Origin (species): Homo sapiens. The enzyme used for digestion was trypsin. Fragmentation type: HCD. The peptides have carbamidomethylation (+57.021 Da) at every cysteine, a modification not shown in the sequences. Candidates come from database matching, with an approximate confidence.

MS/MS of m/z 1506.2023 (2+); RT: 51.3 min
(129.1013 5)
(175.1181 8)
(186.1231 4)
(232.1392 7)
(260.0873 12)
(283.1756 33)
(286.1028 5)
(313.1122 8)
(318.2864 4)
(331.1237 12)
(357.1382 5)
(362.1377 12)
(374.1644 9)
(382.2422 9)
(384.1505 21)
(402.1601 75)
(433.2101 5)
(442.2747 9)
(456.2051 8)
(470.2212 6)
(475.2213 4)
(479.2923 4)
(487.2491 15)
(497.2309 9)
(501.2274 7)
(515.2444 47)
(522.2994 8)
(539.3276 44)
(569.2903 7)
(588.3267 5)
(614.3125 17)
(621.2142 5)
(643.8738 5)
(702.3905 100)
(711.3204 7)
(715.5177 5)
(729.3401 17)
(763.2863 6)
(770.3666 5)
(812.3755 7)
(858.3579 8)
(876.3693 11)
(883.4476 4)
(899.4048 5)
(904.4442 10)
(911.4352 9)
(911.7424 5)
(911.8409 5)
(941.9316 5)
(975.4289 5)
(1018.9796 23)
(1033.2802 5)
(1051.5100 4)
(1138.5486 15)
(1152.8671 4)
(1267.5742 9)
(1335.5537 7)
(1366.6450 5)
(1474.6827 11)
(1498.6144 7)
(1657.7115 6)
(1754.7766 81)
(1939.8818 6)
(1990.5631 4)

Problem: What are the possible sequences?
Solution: SGDAAIVDM(+15.99)VPGKPMCVESFSDYPPLGR
Reliability: 0.99

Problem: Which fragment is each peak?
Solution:
  702.39 y6
  1754.78 y15
  402.16 b5
  515.24 b6
  539.33 y5
  283.18 int. PGK
  1018.98 y18(2+)
  384.15 b5-H2O
  729.34 b8
  614.31 b7
  1138.55 y10
  487.25 a6
  362.14 int. VDM(+15.99)
  331.12 b4
  260.09 b3
  876.37 b9
  904.44 y8
  497.23 b6-H2O
  442.27 y4
  1267.57 y11
  374.16 a5
  382.24 int. VPGK
  175.12 y1
  858.36 b9-H2O
  522.30 y5-NH3
  313.11 b4-H2O
  812.38 b9-CH4SO
  232.14 y2
  711.32 b8-H2O
  1939.88 y17
  1657.71 y14
  1366.65 y12
  975.43 b10
  941.93 y16(2+)
  1051.51 y9
  186.12 int. GK
  475.22 int. IVDM(+15.99)

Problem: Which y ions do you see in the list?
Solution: y1, y2, y4, y5, y6, y8, y9, y10, y11, y12, y14, y15, y16, y17 and y18.

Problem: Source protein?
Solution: Elongation factor 1-alpha 1 (EEF1A1, P68104), residues 396 to 423; the same sequence is also encoded elsewhere (other genes: 1).

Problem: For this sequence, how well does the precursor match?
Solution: Against the calculated m/z of 1506.2010, the error is +0.9 ppm.